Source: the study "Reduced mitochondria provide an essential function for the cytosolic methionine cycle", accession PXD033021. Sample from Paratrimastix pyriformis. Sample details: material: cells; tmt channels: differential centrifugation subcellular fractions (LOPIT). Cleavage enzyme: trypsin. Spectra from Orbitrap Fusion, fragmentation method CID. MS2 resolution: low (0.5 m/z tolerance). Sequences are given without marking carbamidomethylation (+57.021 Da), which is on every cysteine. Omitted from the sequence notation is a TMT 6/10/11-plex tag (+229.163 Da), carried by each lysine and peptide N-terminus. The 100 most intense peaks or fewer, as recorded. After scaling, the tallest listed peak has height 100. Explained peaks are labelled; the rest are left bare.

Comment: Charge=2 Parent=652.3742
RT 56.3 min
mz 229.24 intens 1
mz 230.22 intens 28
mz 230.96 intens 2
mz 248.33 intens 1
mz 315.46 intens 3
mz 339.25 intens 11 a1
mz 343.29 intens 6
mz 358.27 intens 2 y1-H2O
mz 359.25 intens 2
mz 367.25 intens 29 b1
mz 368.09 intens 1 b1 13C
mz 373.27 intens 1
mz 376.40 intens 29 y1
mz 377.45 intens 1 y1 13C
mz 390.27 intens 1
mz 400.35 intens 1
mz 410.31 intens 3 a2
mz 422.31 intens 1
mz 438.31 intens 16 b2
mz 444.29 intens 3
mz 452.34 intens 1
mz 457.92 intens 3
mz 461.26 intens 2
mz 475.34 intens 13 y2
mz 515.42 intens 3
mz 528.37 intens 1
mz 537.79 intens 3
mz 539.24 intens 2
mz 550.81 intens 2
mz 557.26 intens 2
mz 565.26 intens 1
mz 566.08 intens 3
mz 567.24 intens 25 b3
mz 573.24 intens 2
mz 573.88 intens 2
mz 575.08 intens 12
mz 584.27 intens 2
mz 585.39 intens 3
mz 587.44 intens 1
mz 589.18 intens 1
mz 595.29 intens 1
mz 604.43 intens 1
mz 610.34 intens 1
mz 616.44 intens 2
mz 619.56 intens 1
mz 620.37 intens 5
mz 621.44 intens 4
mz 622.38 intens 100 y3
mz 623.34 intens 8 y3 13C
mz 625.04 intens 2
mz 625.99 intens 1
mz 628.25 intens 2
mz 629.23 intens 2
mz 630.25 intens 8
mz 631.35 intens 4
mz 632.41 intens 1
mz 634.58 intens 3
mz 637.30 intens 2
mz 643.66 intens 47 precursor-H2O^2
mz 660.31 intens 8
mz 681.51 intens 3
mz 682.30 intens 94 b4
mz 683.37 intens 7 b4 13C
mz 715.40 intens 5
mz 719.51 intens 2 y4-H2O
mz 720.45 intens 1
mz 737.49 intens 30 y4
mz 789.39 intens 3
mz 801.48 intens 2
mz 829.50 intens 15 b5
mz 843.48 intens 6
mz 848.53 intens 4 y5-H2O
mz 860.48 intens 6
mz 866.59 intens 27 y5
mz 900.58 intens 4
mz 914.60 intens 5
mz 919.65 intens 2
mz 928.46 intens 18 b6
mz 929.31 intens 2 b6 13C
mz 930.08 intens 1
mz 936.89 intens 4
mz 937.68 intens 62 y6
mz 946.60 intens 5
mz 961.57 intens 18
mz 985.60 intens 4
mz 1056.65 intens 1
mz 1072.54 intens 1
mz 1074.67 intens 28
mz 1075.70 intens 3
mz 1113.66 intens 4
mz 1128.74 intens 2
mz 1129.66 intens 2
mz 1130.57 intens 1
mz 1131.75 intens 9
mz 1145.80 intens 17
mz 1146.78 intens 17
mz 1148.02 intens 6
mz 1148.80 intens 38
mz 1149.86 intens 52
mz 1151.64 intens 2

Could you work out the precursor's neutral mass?
From (m/z − 1.00728) × 2 we get 1302.734 Da.

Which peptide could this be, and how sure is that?
HAEDFVK
P(correct): 0.99

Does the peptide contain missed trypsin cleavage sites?
Zero missed sites.

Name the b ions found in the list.
b1, b2, b3, b4, b5 and b6.

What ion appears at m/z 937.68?
m/z 937.68 is due to y6, that is, the last 6 residues (AEDFVK), charge 1+.

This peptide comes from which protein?
60S ribosomal protein L7 (PAPYR_6524, A0ABQ8UI34), residues 52 to 58.